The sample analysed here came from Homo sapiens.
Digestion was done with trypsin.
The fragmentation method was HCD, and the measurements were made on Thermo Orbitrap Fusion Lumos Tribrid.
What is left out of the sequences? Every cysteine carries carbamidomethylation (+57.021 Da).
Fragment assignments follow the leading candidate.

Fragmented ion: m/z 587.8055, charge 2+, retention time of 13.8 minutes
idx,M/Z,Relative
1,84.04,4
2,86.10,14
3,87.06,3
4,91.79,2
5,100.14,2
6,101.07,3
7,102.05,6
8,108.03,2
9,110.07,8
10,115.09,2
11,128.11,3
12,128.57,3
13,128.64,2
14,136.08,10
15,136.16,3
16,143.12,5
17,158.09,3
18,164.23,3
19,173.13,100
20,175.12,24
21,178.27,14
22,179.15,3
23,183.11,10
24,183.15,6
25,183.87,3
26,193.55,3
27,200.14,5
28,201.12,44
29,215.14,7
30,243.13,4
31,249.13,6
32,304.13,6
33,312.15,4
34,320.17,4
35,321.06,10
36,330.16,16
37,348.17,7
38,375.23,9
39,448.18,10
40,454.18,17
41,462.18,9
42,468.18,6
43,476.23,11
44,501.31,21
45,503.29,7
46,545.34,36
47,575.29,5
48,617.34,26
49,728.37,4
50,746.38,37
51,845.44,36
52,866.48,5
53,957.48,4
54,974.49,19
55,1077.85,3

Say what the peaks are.
175.12 y1+ +R, 375.23 y3+ +SL, 503.29 y4+ +Q, 617.34 y5+ +N, 746.38 y6+ +E, 845.44 y7+ +V, 974.49 y8+ +E, 201.12 b2+ +SL, 330.16 b3+ +E, 158.09 y1-NH3+, 728.37 y6-H2O+, 183.11 b2-H2O+, 312.15 b3-H2O+, 173.13 a2+, 215.14 internal-LE-CO, 243.13 internal-LE, 84.04 imm(E-H2O), 86.10 imm(L/I), 87.06 imm(N), 101.07 imm(Q), 102.05 imm(E)

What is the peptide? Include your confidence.
SLEVENQSLR
ID confidence: 0.99

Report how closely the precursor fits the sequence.
We calculate m/z 587.8068, so the error is -2.1 ppm.